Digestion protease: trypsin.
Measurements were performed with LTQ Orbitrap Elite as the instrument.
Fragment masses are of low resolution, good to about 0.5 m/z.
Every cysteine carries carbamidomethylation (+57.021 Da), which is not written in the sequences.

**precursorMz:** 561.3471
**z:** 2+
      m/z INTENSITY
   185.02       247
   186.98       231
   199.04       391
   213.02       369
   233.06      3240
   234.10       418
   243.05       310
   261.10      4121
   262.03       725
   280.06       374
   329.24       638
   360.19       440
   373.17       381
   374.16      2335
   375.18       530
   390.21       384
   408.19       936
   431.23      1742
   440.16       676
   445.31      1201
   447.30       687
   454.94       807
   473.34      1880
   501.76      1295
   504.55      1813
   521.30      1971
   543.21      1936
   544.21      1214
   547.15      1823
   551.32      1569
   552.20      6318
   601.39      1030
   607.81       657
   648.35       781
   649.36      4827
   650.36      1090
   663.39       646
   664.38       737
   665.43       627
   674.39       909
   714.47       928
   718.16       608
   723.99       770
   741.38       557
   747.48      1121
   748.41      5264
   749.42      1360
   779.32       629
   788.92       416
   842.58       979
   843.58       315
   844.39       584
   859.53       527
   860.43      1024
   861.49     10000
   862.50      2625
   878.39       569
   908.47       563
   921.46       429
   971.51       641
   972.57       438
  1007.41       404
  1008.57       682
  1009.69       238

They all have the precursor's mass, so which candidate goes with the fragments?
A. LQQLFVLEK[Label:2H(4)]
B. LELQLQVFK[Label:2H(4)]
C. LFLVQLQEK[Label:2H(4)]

Option: C; peptide: LFLVQLQEK[Label:2H(4)]. Matched b and y fragment ions: 5 for A, 5 for B and 16 for C.

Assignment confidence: 0.99
Ion assignments: y7+ = 861.49, prec-H2O++ = 552.20, y6+ = 748.41, y5+ = 649.36, b2+ = 261.10, a2+ = 233.06, y7+ iso1 = 862.50, b3+ = 374.16, y4+ = 521.30, b4+ = 473.34, y7++ = 431.23, y6+ iso1 = 749.42, a4+ = 445.31, y5+ iso1 = 650.36, b5+ = 601.39, b7+ = 842.58, y3+ = 408.19, b6+ = 714.47, y8+ = 1008.57, b8+ = 971.51, y7-NH3+ = 844.39, b3+ iso1 = 375.18, b8+ iso1 = 972.57, y3-H2O+ = 390.21, y2+ = 280.06, b2-H2O+ = 243.05, y8+ iso1 = 1009.69